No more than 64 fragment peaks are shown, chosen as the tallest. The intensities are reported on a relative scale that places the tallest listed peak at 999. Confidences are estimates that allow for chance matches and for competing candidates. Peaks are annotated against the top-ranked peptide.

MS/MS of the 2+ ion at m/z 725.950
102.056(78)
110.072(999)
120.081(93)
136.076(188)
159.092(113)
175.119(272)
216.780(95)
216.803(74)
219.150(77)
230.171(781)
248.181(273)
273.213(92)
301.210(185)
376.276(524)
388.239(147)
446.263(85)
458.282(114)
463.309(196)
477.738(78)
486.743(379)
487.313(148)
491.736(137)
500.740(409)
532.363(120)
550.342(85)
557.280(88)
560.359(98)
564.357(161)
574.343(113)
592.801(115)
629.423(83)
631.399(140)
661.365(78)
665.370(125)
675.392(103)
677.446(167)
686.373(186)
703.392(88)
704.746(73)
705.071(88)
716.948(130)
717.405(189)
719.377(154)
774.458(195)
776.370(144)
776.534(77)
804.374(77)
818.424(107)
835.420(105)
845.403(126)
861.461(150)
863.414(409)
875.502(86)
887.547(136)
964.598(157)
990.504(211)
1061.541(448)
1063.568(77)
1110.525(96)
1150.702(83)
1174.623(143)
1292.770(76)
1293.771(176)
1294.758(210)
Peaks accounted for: {"y1 +K(tmt)": 376.28, "y2 +S": 463.31, "y3 +T": 564.36, "y4 +L": 677.45, "y7 +STV": 964.60, "y9 +SV": 1150.70, "b1 +(tmt)-A": 301.21, "b2 +S": 388.24, "b3 +V": 487.31, "b4 +S": 574.34, "b5 +T": 675.39, "b6 +V": 774.46, "b7 +L": 887.55, "a1": 273.21, "precursor-H2O 2+": 716.95, "tag ion": 230.17}
Sequence: (tmt)-ASVSTVLTSK(tmt) [very strong]
Intensity explained: 30% | Bond coverage: 9 of 9 | Residues whose order the peaks leave open: none

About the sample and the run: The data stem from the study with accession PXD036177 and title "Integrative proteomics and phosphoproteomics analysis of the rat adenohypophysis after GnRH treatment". Material from Rattus norvegicus was analysed. Sample conditions: material: adenohypophysis; multiplexed conditions: negative control and GnRH (gonadorelin) treated. Cleaved with trypsin. Acquisition details: instrument Q Exactive HF, fragmentation HCD.